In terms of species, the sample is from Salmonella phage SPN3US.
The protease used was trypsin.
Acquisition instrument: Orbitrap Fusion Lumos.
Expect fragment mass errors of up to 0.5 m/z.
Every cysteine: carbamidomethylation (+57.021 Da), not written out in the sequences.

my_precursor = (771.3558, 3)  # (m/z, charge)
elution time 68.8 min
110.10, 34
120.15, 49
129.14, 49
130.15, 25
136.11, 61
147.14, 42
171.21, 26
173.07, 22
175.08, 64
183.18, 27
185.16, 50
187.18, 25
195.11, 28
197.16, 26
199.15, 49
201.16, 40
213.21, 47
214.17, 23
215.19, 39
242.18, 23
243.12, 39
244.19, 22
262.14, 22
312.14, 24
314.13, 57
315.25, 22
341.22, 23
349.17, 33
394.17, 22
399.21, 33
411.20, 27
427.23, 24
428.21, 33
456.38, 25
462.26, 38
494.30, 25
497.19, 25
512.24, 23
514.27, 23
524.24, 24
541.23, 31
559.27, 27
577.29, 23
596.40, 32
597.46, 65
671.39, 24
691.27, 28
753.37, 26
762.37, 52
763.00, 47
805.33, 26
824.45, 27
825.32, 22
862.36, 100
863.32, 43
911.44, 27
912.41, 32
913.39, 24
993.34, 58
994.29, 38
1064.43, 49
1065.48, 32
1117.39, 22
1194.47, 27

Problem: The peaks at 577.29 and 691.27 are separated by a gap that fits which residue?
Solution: The gap is 113.98, which matches asparagine (N), residue mass 114.04.

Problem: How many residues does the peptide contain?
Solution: It contains 23 residues.

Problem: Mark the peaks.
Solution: y1 +R (175.08); y2 +S (262.14); y3 +S (349.17); y4 +L (462.26); y5 +D (577.29); y6 +N (691.27); y7 +N (805.33); y8 +G (862.36); y9 +M (993.34); y9++ (497.19); y10 +A (1064.43); b3 +NGA (243.12); b5 +NA (428.21); b6 +I (541.23); b5-NH3 (411.20); b6-NH3 (524.24); y5-H2O or b12-H2O++ (559.27); Imm-Y (136.11); y8 iso1 (863.32); y9 iso1 (994.29); y10 iso1 (1065.48)

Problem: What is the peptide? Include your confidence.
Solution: {"NGANAIYSGASEIAMGNNDLSSR": 0.99}

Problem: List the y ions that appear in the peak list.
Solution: y1, y2, y3, y4, y5, y6, y7, y8, y9 and y10.

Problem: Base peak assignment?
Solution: For m/z 862.36, the assignment is y8: the last 8 residues (GNNDLSSR), charge 1+.

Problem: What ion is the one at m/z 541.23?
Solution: For m/z 541.23, the assignment is b6: the first 6 residues (NGANAI), charge 1+.